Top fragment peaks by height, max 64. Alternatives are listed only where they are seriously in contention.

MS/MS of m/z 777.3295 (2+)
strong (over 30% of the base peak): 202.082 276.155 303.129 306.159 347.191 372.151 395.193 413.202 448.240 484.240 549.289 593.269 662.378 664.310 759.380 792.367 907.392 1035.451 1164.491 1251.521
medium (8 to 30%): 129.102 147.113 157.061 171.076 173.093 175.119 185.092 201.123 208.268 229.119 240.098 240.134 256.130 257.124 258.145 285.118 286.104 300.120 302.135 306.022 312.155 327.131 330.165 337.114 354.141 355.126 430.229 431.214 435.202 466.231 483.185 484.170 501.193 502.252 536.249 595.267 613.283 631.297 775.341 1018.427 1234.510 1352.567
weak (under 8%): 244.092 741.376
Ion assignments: y1 175.119; y2 306.159; y3 435.202; y4 536.249; y5 593.269; y6 664.310; y7 792.367; y8 907.392; y9 1035.451; y10 1164.491; y11 1251.521; y12 1352.567; b2 202.082; b3 303.129; y7-NH3 775.341; y11-NH3 1234.510; b3-H2O 285.118; b3-NH3 286.104; b4-H2O 372.151; b5-H2O 501.193; QD internal 244.092; QAG internal 257.124
Rank 1: SNTSEQDQAGTEMR - very high, 99%
Elemental formula: C58H96N20O28S
Calculated monoisotopic mass: 1552.6424 Da
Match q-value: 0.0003
Residues the ladder does not order: S1-N2

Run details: Source species: Homo sapiens. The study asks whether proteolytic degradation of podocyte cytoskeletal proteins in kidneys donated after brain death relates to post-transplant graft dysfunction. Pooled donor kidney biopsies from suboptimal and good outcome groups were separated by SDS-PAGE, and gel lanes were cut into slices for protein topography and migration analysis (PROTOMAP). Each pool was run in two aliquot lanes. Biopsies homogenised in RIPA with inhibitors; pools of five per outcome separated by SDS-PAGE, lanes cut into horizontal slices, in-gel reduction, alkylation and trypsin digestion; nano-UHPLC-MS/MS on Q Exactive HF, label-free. The protease used was trypsin. MS used: Q Exactive HF.